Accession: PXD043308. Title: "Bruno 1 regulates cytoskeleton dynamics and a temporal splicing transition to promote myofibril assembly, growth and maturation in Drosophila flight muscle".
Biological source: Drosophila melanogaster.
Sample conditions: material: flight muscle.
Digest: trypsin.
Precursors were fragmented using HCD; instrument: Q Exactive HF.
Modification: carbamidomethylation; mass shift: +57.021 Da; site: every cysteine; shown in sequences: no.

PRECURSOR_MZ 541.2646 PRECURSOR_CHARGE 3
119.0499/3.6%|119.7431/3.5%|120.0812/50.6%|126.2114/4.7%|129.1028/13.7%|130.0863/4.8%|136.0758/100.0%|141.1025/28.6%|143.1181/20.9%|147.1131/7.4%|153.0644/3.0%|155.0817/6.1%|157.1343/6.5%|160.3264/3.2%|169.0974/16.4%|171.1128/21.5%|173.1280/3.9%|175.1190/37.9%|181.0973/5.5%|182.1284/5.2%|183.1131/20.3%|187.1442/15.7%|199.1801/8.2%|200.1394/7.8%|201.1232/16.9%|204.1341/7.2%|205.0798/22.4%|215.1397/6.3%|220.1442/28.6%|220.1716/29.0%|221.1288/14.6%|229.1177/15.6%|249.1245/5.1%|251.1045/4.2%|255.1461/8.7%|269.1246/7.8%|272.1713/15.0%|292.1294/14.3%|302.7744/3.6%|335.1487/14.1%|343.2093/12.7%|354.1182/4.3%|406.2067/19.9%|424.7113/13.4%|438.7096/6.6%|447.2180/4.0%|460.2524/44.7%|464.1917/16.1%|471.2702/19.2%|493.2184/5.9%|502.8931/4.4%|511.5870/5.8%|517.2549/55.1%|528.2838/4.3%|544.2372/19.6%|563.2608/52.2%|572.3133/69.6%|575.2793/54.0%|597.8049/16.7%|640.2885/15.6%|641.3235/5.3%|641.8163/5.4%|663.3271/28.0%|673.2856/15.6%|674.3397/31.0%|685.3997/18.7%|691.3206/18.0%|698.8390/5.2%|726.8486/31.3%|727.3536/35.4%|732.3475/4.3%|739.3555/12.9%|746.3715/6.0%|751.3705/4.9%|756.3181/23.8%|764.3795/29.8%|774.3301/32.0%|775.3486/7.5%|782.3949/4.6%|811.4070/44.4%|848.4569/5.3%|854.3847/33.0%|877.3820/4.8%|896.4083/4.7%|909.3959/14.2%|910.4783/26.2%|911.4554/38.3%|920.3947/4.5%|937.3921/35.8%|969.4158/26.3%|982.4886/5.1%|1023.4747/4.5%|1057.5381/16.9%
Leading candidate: REEEETYITQAPR, 99%
Modifications: none
Elemental formula: C68H108N20O26
Monoisotopic mass: 1620.7744 Da
Precursor error: -1.5 ppm
Cleavages seen: 9 of 12
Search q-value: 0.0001
Protein match: Titin (sls, Q9I7U4)
Residues: 1013-1025
Taxon: Drosophila melanogaster
Precursor neutral mass: 1620.772 Da
Stretches of unproven order: R1-E4
Fragment annotation: y1 = 175.1190, y2 = 272.1713, y3 = 343.2093, y4 = 471.2702, y5 = 572.3133, y6 = 685.3997, y7 = 848.4569, b4 = 544.2372, b5 = 673.2856, b6 = 774.3301, b7 = 937.3921, b10(2+) = 640.2885, y2-NH3 = 255.1461, b2-NH3 = 269.1246, b6-H2O = 756.3181, a7 = 909.3959, imm. Y = 136.0758
Likely co-fragmented peptide: LDYQVECR, charge 2, m/z 541.75; its peaks: b2 = 229.1177, y2 = 335.1487, y3 = 464.1917, y4 = 563.2608, y5 = 691.3206, y6 = 854.3847, y7 = 969.4158